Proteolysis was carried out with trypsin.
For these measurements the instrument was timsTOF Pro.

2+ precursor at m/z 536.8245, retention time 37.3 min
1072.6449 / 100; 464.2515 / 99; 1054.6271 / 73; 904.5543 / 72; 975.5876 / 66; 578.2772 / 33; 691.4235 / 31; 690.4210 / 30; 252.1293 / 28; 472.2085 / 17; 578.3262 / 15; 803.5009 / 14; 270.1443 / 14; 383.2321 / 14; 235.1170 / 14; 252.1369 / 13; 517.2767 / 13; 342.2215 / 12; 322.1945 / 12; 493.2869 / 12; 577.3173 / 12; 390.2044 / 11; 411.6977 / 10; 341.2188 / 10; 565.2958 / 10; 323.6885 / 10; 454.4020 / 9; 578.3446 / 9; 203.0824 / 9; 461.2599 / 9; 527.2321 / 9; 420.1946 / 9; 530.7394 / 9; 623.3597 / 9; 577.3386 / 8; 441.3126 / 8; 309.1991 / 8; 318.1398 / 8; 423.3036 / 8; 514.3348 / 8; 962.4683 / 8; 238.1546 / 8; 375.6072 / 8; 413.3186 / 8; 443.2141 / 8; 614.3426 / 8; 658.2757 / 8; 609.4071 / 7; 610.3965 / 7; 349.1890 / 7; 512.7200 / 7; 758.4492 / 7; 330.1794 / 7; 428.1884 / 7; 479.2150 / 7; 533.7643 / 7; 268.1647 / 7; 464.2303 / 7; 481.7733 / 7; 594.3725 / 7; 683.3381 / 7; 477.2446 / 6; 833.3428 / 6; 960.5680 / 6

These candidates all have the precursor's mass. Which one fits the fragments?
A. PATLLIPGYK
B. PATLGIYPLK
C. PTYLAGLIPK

PATLLIPGYK, choice A. How many b and y ions does each candidate match? 9 for A, 6 for B and 1 for C.

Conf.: 0.99
Annotation: 1072.64 = prec, 464.25 = y4, 904.55 = y8, 975.59 = y9, 690.42 = y6, 803.50 = y7, 270.14 = b3, 383.23 = b4, 252.14 = b3-H2O, 577.34 = y5, 609.41 = b6, 349.19 = y3-H2O, 268.16 = internal-IPG